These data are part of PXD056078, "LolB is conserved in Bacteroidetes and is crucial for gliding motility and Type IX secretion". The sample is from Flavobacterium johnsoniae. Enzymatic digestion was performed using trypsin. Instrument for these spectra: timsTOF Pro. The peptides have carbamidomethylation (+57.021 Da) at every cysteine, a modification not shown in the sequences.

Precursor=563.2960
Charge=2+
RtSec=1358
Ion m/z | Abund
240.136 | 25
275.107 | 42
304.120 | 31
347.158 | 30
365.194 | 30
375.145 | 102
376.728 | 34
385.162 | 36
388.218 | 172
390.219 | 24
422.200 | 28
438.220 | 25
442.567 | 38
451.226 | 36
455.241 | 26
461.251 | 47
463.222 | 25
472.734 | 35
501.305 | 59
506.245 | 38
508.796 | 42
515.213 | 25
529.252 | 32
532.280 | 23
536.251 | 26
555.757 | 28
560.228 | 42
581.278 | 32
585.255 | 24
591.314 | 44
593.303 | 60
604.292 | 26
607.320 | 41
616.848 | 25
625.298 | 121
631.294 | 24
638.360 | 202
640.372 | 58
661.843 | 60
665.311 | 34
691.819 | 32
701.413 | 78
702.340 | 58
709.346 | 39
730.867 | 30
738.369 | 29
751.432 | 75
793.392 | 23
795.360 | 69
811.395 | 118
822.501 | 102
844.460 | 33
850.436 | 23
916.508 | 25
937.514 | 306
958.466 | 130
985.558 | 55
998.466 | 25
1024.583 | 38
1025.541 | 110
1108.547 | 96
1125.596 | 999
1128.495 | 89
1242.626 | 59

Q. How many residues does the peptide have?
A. Its length is 11 residues.

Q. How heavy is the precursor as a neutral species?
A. The calculation (m/z − 1.00728) × 2 returns 1124.577 Da.

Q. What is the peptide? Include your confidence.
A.
- TSDAIHLPGSK | very high, 99%

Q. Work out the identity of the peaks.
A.
y9	937.514
y6	638.360
y4	388.218
b6	625.298
b4	375.145
y7	751.432
y5	501.305
b3	304.120
a4	347.158
b7	738.369

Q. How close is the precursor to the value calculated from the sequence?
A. theoretical_mz=563.2986; error=-4.6 ppm.